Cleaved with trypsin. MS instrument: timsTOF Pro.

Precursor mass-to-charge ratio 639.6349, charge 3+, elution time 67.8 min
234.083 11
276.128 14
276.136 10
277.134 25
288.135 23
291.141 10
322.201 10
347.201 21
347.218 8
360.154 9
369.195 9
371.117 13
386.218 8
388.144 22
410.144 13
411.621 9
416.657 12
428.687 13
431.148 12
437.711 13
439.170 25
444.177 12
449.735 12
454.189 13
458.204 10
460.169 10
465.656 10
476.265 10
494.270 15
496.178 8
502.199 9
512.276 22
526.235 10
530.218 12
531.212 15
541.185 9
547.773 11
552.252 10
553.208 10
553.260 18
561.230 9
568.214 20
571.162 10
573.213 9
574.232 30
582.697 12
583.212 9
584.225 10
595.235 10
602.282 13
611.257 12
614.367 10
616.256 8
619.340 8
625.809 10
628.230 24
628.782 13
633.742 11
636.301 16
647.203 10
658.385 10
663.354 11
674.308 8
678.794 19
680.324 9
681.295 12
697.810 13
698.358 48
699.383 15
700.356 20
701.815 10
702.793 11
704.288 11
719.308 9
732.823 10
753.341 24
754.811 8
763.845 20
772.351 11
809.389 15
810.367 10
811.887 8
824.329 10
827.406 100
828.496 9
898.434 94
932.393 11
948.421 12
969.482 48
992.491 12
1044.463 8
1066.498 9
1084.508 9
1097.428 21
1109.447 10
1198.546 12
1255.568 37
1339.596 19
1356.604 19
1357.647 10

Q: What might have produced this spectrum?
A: FGAVWTGDNAAEWDHLK
Estimated confidence: very high

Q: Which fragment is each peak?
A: 276.136 = b(3) | 388.144 = int(TGDN) | 439.170 = int(WDH) | 458.204 = int(AAEW) | 494.270 = y(4)-H2O | 512.276 = y(4) | 552.252 = int(WDHL) | 568.214 = int(EWDH) | 698.358 = y(5) | 809.389 = y(6)-H2O | 810.367 = y(6)-NH3 | 827.406 = y(6) | 898.434 = y(7) | 948.421 = b(9) | 969.482 = y(8) | 1066.498 = y(9)-NH3 | 1198.546 = y(10) | 1255.568 = y(11) | 1339.596 = y(12)-NH3 | 1356.604 = y(12)

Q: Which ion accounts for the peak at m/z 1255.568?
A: The peak at m/z 1255.568 belongs to y(11), i.e. the last 11 residues (GDNAAEWDHLK), charge 1+.